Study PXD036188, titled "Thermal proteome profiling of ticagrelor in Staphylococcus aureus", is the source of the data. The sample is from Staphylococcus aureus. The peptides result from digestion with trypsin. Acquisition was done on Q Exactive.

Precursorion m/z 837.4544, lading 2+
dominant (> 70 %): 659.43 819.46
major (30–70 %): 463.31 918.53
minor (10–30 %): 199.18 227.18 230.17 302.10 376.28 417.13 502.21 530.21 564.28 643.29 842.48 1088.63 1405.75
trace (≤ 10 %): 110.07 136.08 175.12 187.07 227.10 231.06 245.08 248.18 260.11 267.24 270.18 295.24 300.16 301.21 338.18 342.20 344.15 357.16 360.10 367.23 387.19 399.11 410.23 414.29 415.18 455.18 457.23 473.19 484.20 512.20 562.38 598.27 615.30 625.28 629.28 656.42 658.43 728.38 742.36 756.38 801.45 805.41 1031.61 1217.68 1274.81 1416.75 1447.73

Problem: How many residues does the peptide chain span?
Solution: 13 residues.

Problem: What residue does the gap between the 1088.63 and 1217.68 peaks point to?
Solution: A gap of 129.05 fits glutamate (E), residue mass 129.04.

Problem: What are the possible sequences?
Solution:
  IIDDEGIVC[Carbamidomethyl]PVSK[TMT6plex] (confidence 0.99)

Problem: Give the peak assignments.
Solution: 187.07: int EG, 199.18: a2, 227.18: b2, 230.17: whole tag, 231.06: int DD, 245.08: int DE, 260.11: int VC[Carbamidomethyl], 270.18: int GIV, 300.16: int EGI, 302.10: int DEG, 342.20: b3, 344.15: int IDD, 357.16: int VC[Carbamidomethyl]P, 360.10: int DDE, 376.28: y1, 415.18: int DEGI, 417.13: int DDEG, 457.23: b4, 463.31: y2, 473.19: int IDDE, 562.38: y3, 615.30: a6, 625.28: b6-H2O, 643.29: b6, 659.43: y4, 728.38: a7, 756.38: b7, 801.45: y5-H2O, 819.46: y5, 918.53: y6, 1031.61: y7, 1088.63: y8, 1217.68: y9, 1447.73: y11

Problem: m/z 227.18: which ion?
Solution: The identity of the m/z 227.18 peak is b2: the first 2 residues (II), charge 1+.

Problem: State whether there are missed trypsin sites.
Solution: Missed cleavages: none.